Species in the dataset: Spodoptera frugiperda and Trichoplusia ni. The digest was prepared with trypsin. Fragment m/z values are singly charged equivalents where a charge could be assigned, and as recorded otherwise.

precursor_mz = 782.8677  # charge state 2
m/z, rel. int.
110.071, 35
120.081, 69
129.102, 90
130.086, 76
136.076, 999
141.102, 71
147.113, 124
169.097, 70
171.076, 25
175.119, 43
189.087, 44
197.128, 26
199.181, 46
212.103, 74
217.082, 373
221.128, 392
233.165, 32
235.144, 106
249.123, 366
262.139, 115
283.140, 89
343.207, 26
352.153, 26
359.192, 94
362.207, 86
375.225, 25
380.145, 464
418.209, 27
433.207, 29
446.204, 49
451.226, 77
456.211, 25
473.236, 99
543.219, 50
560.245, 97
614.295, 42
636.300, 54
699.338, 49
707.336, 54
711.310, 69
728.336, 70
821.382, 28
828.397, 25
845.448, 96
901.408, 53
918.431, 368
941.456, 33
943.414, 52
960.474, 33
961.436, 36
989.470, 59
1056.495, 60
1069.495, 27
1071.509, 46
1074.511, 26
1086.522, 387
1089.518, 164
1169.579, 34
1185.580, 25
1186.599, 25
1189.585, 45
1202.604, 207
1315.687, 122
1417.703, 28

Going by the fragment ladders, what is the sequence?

From precursor m/z 782.8677 and charge 2+, the neutral mass comes to 1563.721 Da.

y ions, from the C-terminus, starting at water plus a proton (19.018):
y1 147.113: +128.095 = K
y2 262.139: +115.026 = D
y3 359.192: +97.053 = P
y4 473.236: +114.044 = N
y5 636.300: +163.064 = Y
y6 707.336: +71.036 = A
y7 821.382: +114.046 = N
y8 918.431: +97.049 = P
y9 989.470: +71.039 = A
y10 1086.522: +97.052 = P
y11 1185.580: +99.058 = V
The gap from the last y ion to the whole peptide (MH+) is 379.15, which corresponds to an unassigned stretch

b ions, from the N-terminus, starting at a proton (1.007):
b2 217.082: +216.075 = a mass that would fit D + T, or E + S
b3 380.145: +163.063 = Y

Together the steps give (216.075 Da)YVPAPNAYNPDK, with each open stretch written as its mass.

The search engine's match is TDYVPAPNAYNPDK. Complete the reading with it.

Gap 216.075 -> TD (216.075)
Peptide mass: 1563.721 Da (calculated).

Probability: 99%
Fragment annotation:
136.076 imm Y
380.145 b3
1086.522 y10
217.082 b2
918.431 y8
147.113 y1
262.139 y2
473.236 y4
560.245 internal PNAYN
359.192 y3
129.102 y1-H2O
283.140 internal APN
130.086 y1-NH3
212.103 internal PN
141.102 internal PA-CO
169.097 internal PA
989.470 y9
707.336 y6
636.300 y5
901.408 y8-NH3
446.204 internal PNAY
189.087 a2
614.295 internal PAPNAY
821.382 y7
1069.495 y10-NH3
352.153 a3
197.128 internal VP
1185.580 y11
456.211 y4-NH3